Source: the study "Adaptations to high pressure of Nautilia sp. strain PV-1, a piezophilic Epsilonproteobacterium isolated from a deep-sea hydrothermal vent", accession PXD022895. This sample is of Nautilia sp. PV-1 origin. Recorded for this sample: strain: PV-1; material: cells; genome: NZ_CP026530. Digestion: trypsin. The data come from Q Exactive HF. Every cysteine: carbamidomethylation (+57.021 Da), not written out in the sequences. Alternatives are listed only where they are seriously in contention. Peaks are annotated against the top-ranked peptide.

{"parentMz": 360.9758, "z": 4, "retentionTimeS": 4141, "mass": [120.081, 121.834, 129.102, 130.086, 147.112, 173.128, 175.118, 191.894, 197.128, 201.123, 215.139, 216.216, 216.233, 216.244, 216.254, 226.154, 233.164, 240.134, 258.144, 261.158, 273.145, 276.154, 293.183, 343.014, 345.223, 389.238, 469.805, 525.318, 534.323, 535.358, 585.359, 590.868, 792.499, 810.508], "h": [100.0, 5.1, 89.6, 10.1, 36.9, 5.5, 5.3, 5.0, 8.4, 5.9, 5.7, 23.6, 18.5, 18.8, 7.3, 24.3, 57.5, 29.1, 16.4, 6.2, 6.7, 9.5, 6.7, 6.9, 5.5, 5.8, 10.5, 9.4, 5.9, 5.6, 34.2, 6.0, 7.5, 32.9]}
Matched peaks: 147.112 y1; 276.154 y2; 389.238 y3; 585.359 y5; 293.183 y5(2+); 810.508 y7; 469.805 y8(2+); 534.323 y9(2+); 590.868 y10(2+); 261.158 b2; 129.102 y1-18; 130.086 y1-17; 258.144 y2-18; 792.499 y7-18; 525.318 y9-18(2+); 233.164 a2; 197.128 int(PV); 226.154 int(KP); 535.358 int(PKPVI); 120.081 imm F
ID: IFLEKPKPVIEK
Confidence in the match: firm
Modifications: none
Calculated monoisotopic mass: 1439.8752 Da
Precursor mass error: -0.8 ppm
Backbone bonds with an ion: 8 of 11
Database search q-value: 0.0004
Measured neutral mass: 1439.874 Da